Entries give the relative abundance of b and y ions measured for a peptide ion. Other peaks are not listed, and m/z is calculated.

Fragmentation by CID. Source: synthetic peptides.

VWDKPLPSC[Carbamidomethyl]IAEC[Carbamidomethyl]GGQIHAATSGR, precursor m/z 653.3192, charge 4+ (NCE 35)
210.6137 1 y_4^2+
232.1404 1 y_2
246.1323 1 y_5^2+
265.1421 1 b_4^2+
271.4839 1 y_8^3+
286.1550 6 b_2
314.1702 1 y_9^3+
319.1725 1 y_3
333.1773 1 y_10^3+
350.1803 2 y_7^2+
352.1844 1 y_11^3+
370.2105 1 b_6^2+
401.1819 3 b_3
405.5280 4 y_12^3+
406.7223 2 y_8^2+
418.7369 1 b_7^2+
420.2201 2 y_4
448.5422 4 y_13^3+
462.2529 2 b_8^2+
470.7516 2 y_9^2+
472.2213 19 y_14^3+
491.2572 2 y_5
499.2623 8 y_10^2+
509.9159 7 y_15^3+
527.7731 31 y_11^2+
529.2769 9 b_4
542.2682 6 b_9^2+
562.2944 3 y_6
563.2595 9 y_16^3+
592.2701 1 y_17^3+
598.8102 20 b_10^2+
607.7884 52 y_12^2+
624.6211 17 y_18^3+
626.3297 4 b_5
634.3288 16 b_11^2+
662.3158 1 y_19^3+
672.3097 53 y_13^2+
683.6609 1 b_18^3+
694.6667 5 y_20^3+
699.3533 16 y_7
707.8282 100 y_14^2+
737.3650 5 y_21^3+
739.4138 12 b_6
764.3702 22 y_15^2+
764.7015 22 b_21^3+
775.7073 1 y_22^3+
778.8654 5 b_13^2+
793.7122 1 b_22^3+
807.3762 2 b_14^2+
812.4373 1 y_8
812.7194 1 b_23^3+
835.8869 3 b_15^2+
836.4665 3 b_7
837.7338 12 y_23^3+
844.3856 4 y_16^2+
887.9016 3 y_17^2+
899.9162 1 b_16^2+
923.4985 3 b_8
940.4959 1 y_9
956.4583 1 b_17^2+
997.5174 1 y_10
1041.4963 2 y_20^2+
1054.5388 1 y_11
1060.5062 1 b_19^2+
1083.5292 5 b_9
1105.5438 1 y_21^2+
1196.6133 4 b_10
1214.5695 1 y_12
1218.5753 1 b_23^2+
1267.6504 2 b_11
1396.6930 1 b_12

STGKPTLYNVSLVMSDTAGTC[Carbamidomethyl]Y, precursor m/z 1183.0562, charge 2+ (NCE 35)
342.1118 3 y_2
374.2034 1 b_4
443.1595 3 y_3
471.2562 1 b_5
500.1810 6 y_4
571.2181 8 y_5
572.3038 4 b_6
631.3430 1 b_12^2+
672.2657 11 y_6
680.8772 1 b_13^2+
685.3879 9 b_7
746.3974 1 b_14^2+
787.2927 8 y_7
789.9135 1 b_15^2+
847.4269 1 b_16^2+
848.4512 19 b_8
874.3247 21 y_8
933.4693 3 b_18^2+
962.4942 11 b_9
1005.3652 69 y_9
1012.5039 10 b_20^2+
1060.5056 4 y_19^2+
1061.5626 58 b_10
1089.0164 22 y_20^2+
1104.4336 39 y_10
1139.5402 1 y_21^2+
1148.5946 17 b_11
1217.5177 9 y_11
1261.6787 52 b_12
1304.5497 33 y_12
1360.7471 100 b_13
1403.6182 6 y_13
1491.7876 48 b_14
1517.6610 13 y_14
1578.8196 14 b_15
1680.7244 12 y_15
1693.8466 18 b_16
1793.8085 2 y_16
1794.8943 14 b_17
1865.9314 30 b_18
1894.8561 1 y_17
1922.9528 8 b_19
1991.9089 14 y_18

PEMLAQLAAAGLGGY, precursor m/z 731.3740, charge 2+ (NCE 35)
227.1026 1 b_2
239.1026 1 y_2
296.1241 11 y_3
358.1431 4 b_3
409.2082 5 y_4
466.2296 40 y_5
471.2272 8 b_4
537.2667 79 y_6
542.2643 12 b_5
608.3038 92 y_7
670.3229 34 b_6
679.3409 59 y_8
783.4069 59 b_7
792.4250 35 y_9
854.4440 100 b_8
920.4836 16 y_10
925.4811 85 b_9
991.5208 13 y_11
996.5182 68 b_10
1053.5398 11 b_11
1104.6047 4 y_12
1166.6238 32 b_12
1223.6453 3 b_13
1235.6453 1 y_13
1280.6667 3 b_14

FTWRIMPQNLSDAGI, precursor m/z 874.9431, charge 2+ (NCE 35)
260.1605 1 y_3
375.1874 2 y_4
435.2027 1 b_3
462.2195 5 y_5
530.7735 1 b_8^2+
575.3035 2 y_6
587.7949 1 b_9^2+
591.3038 3 b_4
644.3370 4 b_10^2+
687.8530 3 b_11^2+
689.3464 4 y_7
704.3879 10 b_5
745.3665 5 b_12^2+
750.8850 3 y_13^2+
780.8850 36 b_13^2+
801.4089 4 y_14^2+
809.3958 27 b_14^2+
817.4050 2 y_8
835.4283 100 b_6
914.4578 81 y_9
932.4811 1 b_7
1045.4983 8 y_10
1060.5397 7 b_8
1158.5823 3 y_11
1174.5826 4 b_9
1287.6666 19 b_10
1314.6835 1 y_12
1374.6987 7 b_11
1489.7256 2 b_12
1500.7628 1 y_13
1560.7628 1 b_13

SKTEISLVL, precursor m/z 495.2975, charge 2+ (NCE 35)
216.1343 12 b_2
231.1703 19 y_2
317.1819 1 b_3
344.2544 4 y_3
380.2160 6 b_7^2+
429.7502 100 b_8^2+
431.2864 39 y_4
446.2245 5 b_4
544.3705 6 y_5
559.3086 52 b_5
646.3406 7 b_6
673.4131 1 y_6
759.4247 37 b_7
774.4608 12 y_7
858.4931 77 b_8